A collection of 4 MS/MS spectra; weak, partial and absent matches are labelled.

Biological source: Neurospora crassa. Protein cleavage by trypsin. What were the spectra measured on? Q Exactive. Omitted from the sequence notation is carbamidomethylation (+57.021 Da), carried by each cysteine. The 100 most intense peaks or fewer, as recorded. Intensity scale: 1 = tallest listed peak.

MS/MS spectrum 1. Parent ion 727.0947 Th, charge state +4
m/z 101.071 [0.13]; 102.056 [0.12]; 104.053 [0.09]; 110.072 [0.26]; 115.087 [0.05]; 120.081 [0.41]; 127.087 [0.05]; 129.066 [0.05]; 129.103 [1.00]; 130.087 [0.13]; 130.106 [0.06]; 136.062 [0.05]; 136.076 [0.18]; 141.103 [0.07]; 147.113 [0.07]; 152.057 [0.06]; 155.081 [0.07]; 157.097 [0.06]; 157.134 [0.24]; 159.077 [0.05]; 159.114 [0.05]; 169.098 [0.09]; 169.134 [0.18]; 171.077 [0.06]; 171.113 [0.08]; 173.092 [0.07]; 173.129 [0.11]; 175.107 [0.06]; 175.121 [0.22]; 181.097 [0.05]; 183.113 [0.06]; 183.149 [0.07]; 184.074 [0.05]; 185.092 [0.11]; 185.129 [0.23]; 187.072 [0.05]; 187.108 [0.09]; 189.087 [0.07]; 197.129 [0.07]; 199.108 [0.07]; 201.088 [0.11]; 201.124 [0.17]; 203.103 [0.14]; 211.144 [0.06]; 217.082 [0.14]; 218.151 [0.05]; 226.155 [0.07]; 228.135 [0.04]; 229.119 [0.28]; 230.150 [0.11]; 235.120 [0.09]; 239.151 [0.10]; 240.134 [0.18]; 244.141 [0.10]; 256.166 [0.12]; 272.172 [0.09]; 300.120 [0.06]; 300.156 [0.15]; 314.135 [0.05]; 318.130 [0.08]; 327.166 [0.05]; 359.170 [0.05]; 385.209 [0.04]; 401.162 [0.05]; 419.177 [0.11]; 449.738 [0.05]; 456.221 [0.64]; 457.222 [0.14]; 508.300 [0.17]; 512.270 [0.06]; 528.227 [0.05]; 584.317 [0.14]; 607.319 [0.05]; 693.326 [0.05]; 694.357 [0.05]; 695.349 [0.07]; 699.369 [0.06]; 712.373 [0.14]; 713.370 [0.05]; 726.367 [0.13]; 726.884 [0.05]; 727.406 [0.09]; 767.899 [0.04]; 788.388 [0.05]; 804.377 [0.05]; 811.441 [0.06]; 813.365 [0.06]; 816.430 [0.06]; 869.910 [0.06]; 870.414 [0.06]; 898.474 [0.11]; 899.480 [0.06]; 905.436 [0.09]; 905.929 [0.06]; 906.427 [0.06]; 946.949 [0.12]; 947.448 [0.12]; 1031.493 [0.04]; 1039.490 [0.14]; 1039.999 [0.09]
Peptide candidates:
#1 TTDTKPTDVDTPHSELAVSVQKPDS[+79.9663]R as its M+1 isotope | very strong, 99%
Fragment assignments: 101.071 [immonium Q], 102.056 [immonium E], 110.072 [immonium H], 175.107 [a2], 175.121 [y1], 185.092 [b2-H2O], 203.103 [b2], 244.141 [y2-H3PO4], 300.120 [b3-H2O], 314.135 [internal-PTD], 318.130 [b3], 359.170 [y3-H3PO4], 401.162 [b4-H2O], 419.177 [b4], 449.738 [y8-H3PO4 2+], 456.221 [y4-H3PO4], 457.222 [y4-H3PO4 iso1], 528.227 [internal-PTDVD], 584.317 [y5-H3PO4], 699.369 [y13-H3PO4 2+], 712.373 [y6-H3PO4], 713.370 [y6-H3PO4 iso1], 767.899 [y14-H3PO4 2+], 804.377 [b15-H2O 2+], 811.441 [y7-H3PO4], 813.365 [b15 2+], 816.430 [y15-H3PO4 2+], 869.910 [b16 2+], 870.414 [b16 2+ iso1], 898.474 [y8-H3PO4], 899.480 [y8-H3PO4 iso1], 905.436 [b17 2+], 1039.490 [b20-NH3 2+], 1039.999 [b20-NH3 2+ iso1]

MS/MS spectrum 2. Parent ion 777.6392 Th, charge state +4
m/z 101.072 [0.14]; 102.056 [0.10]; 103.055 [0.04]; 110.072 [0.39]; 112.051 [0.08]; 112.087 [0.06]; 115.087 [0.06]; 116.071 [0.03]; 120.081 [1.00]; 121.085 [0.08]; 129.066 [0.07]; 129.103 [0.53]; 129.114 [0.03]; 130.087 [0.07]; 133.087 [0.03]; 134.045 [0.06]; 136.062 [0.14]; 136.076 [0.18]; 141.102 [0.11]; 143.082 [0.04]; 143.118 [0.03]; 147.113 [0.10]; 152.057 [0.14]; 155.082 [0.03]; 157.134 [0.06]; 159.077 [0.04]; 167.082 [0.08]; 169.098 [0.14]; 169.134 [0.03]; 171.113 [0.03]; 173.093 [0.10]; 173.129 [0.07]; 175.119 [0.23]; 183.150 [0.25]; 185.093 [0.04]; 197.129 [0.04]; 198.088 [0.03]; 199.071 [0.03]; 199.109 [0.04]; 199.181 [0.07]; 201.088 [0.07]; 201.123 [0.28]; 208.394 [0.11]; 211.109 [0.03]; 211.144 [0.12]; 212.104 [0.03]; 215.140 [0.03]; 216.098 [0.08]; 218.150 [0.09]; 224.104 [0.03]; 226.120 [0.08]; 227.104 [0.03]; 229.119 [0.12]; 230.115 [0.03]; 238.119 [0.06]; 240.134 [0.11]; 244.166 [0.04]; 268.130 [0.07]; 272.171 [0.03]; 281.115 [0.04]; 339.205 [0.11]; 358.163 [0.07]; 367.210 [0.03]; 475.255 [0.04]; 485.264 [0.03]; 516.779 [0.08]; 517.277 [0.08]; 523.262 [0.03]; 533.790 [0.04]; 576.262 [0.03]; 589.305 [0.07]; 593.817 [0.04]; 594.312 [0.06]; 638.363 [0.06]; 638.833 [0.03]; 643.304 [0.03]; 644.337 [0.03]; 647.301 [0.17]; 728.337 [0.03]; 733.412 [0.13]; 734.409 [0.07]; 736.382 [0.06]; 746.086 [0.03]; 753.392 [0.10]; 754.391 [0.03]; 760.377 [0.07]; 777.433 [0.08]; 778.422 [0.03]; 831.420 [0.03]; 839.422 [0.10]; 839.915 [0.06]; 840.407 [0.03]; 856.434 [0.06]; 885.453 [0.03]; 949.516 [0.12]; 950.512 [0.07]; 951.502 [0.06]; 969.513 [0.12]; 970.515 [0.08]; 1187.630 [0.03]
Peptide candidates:
#1 KLGHSEFGLPIQSAAPSTPGT[+79.9663]PVDSTFKR as its M+2 isotope | strong, 85%
#2 something else | very weak, 15%
Fragment assignments: 101.072 [immonium Q], 102.056 [immonium E], 110.072 [immonium H], 112.087 [immonium R-NH3], 120.081 [immonium F], 121.085 [immonium F iso1], 129.114 [immonium R], 141.102 [b3-H2O 2+], 175.119 [y1], 212.104 [internal-SAA-H2O], 230.115 [internal-SAA], 240.134 [internal-AAP], 339.205 [internal-PIQ], 475.255 [y8 2+], 485.264 [b9 2+], 516.779 [y9-H3PO4 2+], 517.277 [y9-H3PO4 2+ iso1], 533.790 [b10 2+], 593.817 [y11-H3PO4 2+], 638.363 [y5], 644.337 [y12-H3PO4 2+], 647.301 [internal-PVDSTF], 728.337 [y13-NH3 2+], 736.382 [y14-H3PO4 2+], 753.392 [y6], 754.391 [y6 iso1], 856.434 [b8], 949.516 [y8], 950.512 [y8 iso1], 951.502 [b9-H2O], 969.513 [b9], 970.515 [b9 iso1]

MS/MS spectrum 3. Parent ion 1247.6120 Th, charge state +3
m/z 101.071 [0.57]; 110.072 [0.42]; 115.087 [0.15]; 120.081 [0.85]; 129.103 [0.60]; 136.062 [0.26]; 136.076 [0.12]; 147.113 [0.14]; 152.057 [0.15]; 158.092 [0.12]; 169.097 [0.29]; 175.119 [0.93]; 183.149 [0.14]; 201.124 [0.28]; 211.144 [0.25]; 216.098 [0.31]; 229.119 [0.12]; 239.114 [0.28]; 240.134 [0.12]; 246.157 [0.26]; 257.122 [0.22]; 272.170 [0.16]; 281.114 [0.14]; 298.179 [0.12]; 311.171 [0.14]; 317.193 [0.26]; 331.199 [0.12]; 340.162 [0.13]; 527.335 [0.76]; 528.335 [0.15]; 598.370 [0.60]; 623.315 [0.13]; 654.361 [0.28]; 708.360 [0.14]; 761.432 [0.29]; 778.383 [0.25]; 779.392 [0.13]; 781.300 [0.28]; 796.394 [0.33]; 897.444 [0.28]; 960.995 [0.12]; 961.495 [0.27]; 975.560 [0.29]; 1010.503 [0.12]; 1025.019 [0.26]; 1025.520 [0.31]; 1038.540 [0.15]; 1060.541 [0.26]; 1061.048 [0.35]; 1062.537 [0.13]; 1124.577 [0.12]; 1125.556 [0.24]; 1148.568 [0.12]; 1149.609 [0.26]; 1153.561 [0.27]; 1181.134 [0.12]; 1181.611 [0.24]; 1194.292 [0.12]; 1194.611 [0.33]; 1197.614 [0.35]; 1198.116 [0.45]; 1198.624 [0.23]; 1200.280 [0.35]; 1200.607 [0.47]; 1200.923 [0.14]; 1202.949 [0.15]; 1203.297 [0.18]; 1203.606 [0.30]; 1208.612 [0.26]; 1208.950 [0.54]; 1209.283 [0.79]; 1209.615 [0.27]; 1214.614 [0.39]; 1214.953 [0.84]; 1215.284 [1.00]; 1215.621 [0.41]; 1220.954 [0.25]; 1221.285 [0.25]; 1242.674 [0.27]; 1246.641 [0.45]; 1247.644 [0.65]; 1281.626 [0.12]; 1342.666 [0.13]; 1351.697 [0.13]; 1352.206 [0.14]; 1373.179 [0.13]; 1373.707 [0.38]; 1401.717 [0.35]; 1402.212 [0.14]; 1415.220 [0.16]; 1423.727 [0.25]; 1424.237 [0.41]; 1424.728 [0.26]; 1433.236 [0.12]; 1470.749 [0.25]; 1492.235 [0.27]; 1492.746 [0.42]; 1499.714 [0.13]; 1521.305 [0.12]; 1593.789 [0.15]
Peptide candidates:
#1 LSQQTTHTQQQIQAQGQSYSRPTS[+79.9663]TLYAPIAAR as its M+1 isotope | strong, 85%
#2 LSQQTTHTQQQIQAQGQSYSRPTST[+79.9663]LYAPIAAR as its M+1 isotope | very weak, 5%
Same sequence; the site is what is uncertain.
Fragment assignments for the first candidate: 101.071 [immonium Q], 110.072 [immonium H], 136.076 [immonium Y], 158.092 [y1-NH3], 169.097 [internal-AP], 175.119 [y1], 183.149 [internal-PI-CO], 201.124 [b2], 211.144 [internal-PI], 216.098 [internal-SQ], 239.114 [internal-TH], 246.157 [y2], 311.171 [b3-H2O], 317.193 [y3], 340.162 [internal-TTH], 527.335 [y5], 528.335 [y5 iso1], 598.370 [y6], 761.432 [y7], 778.383 [b7-H2O], 779.392 [b7-H2O iso1], 796.394 [b7], 897.444 [b8], 960.995 [y18-H3PO4 2+], 961.495 [y18-H3PO4 2+ iso1], 975.560 [y9], 1025.019 [y19-H3PO4 2+], 1025.520 [y19-H3PO4 2+ iso1], 1060.541 [y20-H3PO4 2+], 1061.048 [y20-H3PO4 2+ iso1], 1124.577 [y21-H3PO4 2+], 1153.561 [b10], 1181.134 [y22-H3PO4 2+], 1214.614 [prec-H3PO4 3+], 1214.953 [prec-H3PO4 3+ iso1], 1215.284 [prec-H3PO4 3+ iso2], 1215.621 [prec-H3PO4 3+ iso3], 1242.674 [y12-H3PO4], 1281.626 [b11], 1423.727 [y26-H3PO4 2+], 1424.237 [y26-H3PO4 2+ iso1], 1424.728 [y26-H3PO4 2+ iso2], 1593.789 [b14]

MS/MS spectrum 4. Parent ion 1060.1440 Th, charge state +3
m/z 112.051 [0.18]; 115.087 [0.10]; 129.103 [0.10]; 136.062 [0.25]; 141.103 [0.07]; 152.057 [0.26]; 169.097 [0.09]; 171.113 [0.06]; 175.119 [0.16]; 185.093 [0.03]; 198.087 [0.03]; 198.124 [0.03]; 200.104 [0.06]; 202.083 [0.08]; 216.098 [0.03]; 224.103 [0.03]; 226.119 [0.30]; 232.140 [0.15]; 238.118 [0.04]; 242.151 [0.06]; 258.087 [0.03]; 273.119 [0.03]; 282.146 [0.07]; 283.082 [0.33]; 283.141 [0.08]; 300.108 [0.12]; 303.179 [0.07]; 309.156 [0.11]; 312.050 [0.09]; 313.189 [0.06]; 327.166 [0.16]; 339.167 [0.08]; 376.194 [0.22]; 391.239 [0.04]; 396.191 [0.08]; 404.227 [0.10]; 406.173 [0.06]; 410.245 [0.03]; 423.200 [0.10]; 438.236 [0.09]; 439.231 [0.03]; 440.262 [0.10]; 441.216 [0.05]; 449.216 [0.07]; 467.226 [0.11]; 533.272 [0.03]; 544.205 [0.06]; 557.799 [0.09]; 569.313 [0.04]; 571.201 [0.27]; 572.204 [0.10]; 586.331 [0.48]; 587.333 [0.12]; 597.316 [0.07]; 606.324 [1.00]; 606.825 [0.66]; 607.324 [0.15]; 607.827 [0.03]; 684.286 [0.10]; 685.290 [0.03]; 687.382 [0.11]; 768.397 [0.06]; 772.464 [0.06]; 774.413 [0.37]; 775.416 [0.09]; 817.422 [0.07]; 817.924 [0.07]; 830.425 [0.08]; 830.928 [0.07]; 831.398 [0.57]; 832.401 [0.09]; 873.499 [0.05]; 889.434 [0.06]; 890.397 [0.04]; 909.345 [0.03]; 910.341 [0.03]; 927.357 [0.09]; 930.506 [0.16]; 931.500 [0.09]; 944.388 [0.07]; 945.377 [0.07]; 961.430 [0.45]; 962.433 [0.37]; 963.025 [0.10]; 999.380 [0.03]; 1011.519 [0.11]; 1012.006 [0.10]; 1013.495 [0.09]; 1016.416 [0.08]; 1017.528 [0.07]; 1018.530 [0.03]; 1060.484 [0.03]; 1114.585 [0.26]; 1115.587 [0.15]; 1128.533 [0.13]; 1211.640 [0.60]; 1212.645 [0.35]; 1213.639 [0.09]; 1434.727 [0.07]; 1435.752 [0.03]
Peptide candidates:
#1 SNTN[+0.9840]GS[+79.9663]SNGAAPANGTPQTSAPPSGVSTPIGSGR as its M+1 isotope | weak, 40%
#2 SNTNGS[+79.9663]SN[+0.9840]GAAPANGTPQTSAPPSGVSTPIGSGR as its M+1 isotope | very weak, 35%
#3 SNTNGS[+79.9663]SNGAAPAN[+0.9840]GTPQTSAPPSGVSTPIGSGR as its M+1 isotope | very weak, 5%
#4 something else | very weak, 20%
Fragment assignments for the first candidate: 175.119 [y1], 200.104 [internal-GAA], 202.083 [b2], 232.140 [y2], 273.119 [internal-NGT], 282.146 [internal-PPS], 283.141 [internal-PAN], 309.156 [internal-TPQ-H2O], 327.166 [internal-TPQ], 339.167 [internal-PPSG], 376.194 [y4], 438.236 [internal-PPSGV], 544.205 [b6-H3PO4], 557.799 [y12 2+], 569.313 [y6-NH3], 586.331 [y6], 587.333 [y6 iso1], 597.316 [y13-H2O 2+], 606.324 [y13 2+], 606.825 [y13 2+ iso1], 607.324 [y13 2+ iso2], 607.827 [y13 2+ iso3], 687.382 [y7], 774.413 [y8], 775.416 [y8 iso1], 930.506 [y10], 1017.528 [y11], 1018.530 [y11 iso1], 1114.585 [y12], 1115.587 [y12 iso1], 1211.640 [y13], 1212.645 [y13 iso1], 1213.639 [y13 iso2]